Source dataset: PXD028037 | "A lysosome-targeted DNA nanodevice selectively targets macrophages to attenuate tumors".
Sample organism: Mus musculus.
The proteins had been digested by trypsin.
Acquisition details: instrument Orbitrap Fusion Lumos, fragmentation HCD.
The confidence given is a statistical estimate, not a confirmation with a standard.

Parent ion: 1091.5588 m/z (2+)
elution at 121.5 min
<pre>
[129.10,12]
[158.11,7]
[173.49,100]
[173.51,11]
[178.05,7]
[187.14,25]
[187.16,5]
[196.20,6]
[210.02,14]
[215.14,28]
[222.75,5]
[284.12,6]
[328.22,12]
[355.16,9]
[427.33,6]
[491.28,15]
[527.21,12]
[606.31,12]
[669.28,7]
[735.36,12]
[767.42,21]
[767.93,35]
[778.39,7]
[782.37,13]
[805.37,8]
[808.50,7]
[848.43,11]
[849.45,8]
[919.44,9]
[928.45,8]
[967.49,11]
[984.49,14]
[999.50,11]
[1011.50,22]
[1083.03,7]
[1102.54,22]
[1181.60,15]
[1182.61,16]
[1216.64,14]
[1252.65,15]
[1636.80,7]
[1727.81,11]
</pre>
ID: TLLQGSGC[Carbamidomethyl]LAGIYLEDSKEK [probable]
Elemental formula: C94H156N24O33S; Calculated mass: 2181.0987 Da; Bond coverage: 9 of 19; Protein's organism: Mus musculus
Peaks accounted for: 215.14 -> b2 | 187.14 -> a2 | 1011.50 -> y8 | 1182.61 -> y10 M+1 | 1252.65 -> y11 | 1181.60 -> y10 | 491.28 -> y4 | 984.49 -> y18 2+ | 328.22 -> b3 | 606.31 -> y5 | 735.36 -> y6 | 129.10 -> y1-H2O | 848.43 -> y7 | 919.44 -> y17-NH3 2+ | 1083.03 -> precursor-NH3 2+